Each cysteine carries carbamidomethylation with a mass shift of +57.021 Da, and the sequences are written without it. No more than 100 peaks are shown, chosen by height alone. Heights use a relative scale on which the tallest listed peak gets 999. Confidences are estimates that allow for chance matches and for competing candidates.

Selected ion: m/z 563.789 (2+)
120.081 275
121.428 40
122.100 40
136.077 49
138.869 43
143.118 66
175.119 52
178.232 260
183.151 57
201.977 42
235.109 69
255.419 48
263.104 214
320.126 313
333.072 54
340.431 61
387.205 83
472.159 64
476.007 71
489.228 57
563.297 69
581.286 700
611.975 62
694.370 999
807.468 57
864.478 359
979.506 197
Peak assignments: 175.12 -> y1 +R, 581.29 -> y5, 694.37 -> y6 +L, 864.48 -> y8 +GI, 979.51 -> y9 +D, 263.10 -> b2 +FD, 320.13 -> b3 +G, 235.11 -> a2, 120.08 -> Imm-F
Proposed peptide: FDGILGMAFR
Conf.: 99%
Matched intensity: 72%
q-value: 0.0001
Species: Trichoplusia ni
Neutral mass: 1125.563 Da
Stretches of unproven order: G6-F9

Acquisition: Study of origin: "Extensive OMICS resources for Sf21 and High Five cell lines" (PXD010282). Organisms in this study: Spodoptera frugiperda and Trichoplusia ni. The sample: strain: High Five; material: cells; extract: tryptic peptides, high pH reversed-phase prefractionated; method: MaxQuant Andromeda peak list, HCD FTMS. The peptides come from proteins digested with trypsin. These are deconvoluted peaks, so an ion of higher charge, the precursor included, can appear at its 1+ m/z.